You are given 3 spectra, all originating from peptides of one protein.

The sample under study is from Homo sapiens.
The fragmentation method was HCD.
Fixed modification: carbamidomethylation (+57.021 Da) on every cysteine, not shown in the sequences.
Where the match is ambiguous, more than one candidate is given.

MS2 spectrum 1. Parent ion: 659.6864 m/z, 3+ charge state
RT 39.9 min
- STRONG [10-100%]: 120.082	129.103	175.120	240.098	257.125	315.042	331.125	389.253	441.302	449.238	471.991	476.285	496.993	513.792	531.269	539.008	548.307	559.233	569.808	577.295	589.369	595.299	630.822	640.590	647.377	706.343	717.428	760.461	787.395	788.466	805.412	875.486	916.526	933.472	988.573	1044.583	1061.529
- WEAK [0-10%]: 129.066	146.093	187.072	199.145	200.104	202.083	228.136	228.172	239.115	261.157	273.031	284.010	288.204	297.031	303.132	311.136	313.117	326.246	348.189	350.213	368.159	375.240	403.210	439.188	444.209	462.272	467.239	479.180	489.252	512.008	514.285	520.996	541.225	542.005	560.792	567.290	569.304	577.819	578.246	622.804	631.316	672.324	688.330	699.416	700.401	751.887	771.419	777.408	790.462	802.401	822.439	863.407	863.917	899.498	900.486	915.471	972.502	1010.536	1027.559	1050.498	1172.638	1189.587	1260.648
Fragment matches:
mz,ion
120.082,imm F
175.120,y1
200.104,int. QA
228.136,int. VQ
228.172,b2
257.125,int. QQ
288.204,y2
350.213,y6-H2O^2
375.240,b3
389.253,y3
403.210,b7^2
462.272,b4
467.239,b8^2
476.285,y4
479.180,int. FSDE
513.792,y9-H2O^2
514.285,y9-NH3^2
531.269,b9^2
577.295,b5
577.819,y10-H2O^2
589.369,y5
595.299,b10^2
630.822,b11^2
688.330,b6-H2O
699.416,y6-H2O
700.401,y6-NH3
706.343,b6
717.428,y6
787.395,b7-H2O
788.466,y7
805.412,b7
899.498,y8-NH3
916.526,y8
933.472,b8
1027.559,y9-NH3
1044.583,y9
1061.529,b9
1172.638,y10
1189.587,b10
Proposed peptide: KVFSDEVQQQAQLSTIR [0.99]

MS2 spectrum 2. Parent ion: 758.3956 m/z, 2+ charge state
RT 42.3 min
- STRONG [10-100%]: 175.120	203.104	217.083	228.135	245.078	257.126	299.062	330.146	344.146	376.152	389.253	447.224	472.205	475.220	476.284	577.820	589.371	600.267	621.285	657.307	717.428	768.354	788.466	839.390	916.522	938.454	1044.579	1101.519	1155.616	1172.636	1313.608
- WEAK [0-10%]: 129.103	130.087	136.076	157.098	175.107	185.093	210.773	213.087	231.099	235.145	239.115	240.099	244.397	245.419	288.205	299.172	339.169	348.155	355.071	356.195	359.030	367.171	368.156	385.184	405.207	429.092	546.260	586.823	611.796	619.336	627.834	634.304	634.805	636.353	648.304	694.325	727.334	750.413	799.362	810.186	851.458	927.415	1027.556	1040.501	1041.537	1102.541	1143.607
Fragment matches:
mz,ion
175.120,y1
217.083,a2
228.135,int. VQ
245.078,b2
257.126,int. QQ
288.205,y2
344.146,b3
356.195,int. VQQ
385.184,int. QQQ
389.253,y3
472.205,b4
476.284,y4
577.820,y10-H2O^2
586.823,y10^2
589.371,y5
600.267,b5
636.353,y11^2
717.428,y6
788.466,y7
799.362,b7
916.522,y8
927.415,b8
1027.556,y9-NH3
1040.501,b9
1044.579,y9
1155.616,y10-NH3
1172.636,y10
Proposed peptide: DEVQQQAQLSTIR [0.99]

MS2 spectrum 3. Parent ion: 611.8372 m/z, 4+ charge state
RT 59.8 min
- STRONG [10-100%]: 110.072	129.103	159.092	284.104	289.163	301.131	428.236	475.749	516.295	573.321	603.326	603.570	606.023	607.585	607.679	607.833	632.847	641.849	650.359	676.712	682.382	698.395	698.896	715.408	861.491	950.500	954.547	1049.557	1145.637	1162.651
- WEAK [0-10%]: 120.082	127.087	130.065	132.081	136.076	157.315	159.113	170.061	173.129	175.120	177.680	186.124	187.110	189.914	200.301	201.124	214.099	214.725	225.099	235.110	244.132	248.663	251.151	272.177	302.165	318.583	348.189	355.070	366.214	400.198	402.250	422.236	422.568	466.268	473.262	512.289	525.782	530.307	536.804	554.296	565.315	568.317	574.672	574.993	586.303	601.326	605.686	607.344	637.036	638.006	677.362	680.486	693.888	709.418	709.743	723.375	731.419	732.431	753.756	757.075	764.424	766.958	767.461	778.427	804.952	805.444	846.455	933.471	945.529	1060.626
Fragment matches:
mz,ion
110.072,imm H
159.092,imm W
159.113,int. SV-CO
173.129,int. SL-CO
175.120,y1
187.110,int. SV
201.124,int. SL
225.099,int. HS
244.132,int. DK
251.151,int. LH
284.104,b2-NH3
289.163,y2
301.131,b2
302.165,y5^2
366.214,y6^2
400.198,b3
402.250,y3
428.236,y11^3
473.262,y8^2
475.749,b8^2
516.295,y4
536.804,y19^4
565.315,y20^4
573.321,y10^2
574.672,y15^3
586.303,y5-NH3
603.326,y5
607.344,prec-H2O^4
607.585,prec-NH3^4
607.679,y16^3
607.833,prec-NH3^4+i
632.847,y11-H2O^2
641.849,y11^2
650.359,b11^2
682.382,y18^3
698.395,y12^2
698.896,y12^2+i
715.408,y19^3
723.375,b6
731.419,y6
804.952,y14^2
846.455,y7
861.491,y15^2
933.471,b8-NH3
945.529,y8
950.500,b8
954.547,y17^2
1049.557,b9
1145.637,y10
1162.651,b10
Proposed peptide: WNVHSVLNVLHSLVDKSNINR [0.99]

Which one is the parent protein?
Eukaryotic translation initiation factor 3 subunit L (EIF3L, Q9Y262).

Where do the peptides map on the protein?
WNVHSVLNVLHSLVDKSNINR (222-242), KVFSDEVQQQAQLSTIR (445-461), DEVQQQAQLSTIR (449-461).

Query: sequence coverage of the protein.
7% coverage, from 38 of 564 residues.